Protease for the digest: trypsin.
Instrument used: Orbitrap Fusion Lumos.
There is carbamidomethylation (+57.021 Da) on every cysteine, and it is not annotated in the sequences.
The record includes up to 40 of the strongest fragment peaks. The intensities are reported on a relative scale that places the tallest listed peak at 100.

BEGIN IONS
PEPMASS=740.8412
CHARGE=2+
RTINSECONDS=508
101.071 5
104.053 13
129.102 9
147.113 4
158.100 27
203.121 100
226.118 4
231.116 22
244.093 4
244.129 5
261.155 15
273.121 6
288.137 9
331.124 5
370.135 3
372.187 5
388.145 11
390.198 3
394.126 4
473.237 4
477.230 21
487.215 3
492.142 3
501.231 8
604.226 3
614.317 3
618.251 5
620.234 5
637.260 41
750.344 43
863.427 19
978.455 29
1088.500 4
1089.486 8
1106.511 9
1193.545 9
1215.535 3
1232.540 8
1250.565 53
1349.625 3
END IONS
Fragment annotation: y1 147.113, y2 261.155, y3 390.198, y4 477.230, y5 637.260, y6 750.344, y7 863.427, y8 978.455, y9 1106.511, y10 1193.545, y11 1250.565, y12 1349.625, b2 231.116, b3 288.137, b6 618.251, y1-H2O 129.102, y2-NH3 244.129, y3-H2O 372.187, y5-NH3 620.234, y9-H2O 1088.500, y9-NH3 1089.486, a2 203.121, internal QD 244.093, internal GSQ 273.121, internal SQD 331.124, internal GSQD 388.145, Q immonium 101.071, M immonium 104.053
Proposed sequence: MVGSQDILCSENK
Estimated confidence: almost certain, 99%
PTMs: only the fixed ones
Molecular formula: C59H101N17O23S2
Calculated monoisotopic mass: 1479.6698 Da
Mass error: -1.3 ppm
Cleavages seen: 12 of 12
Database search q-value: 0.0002
Stretches of unproven order: none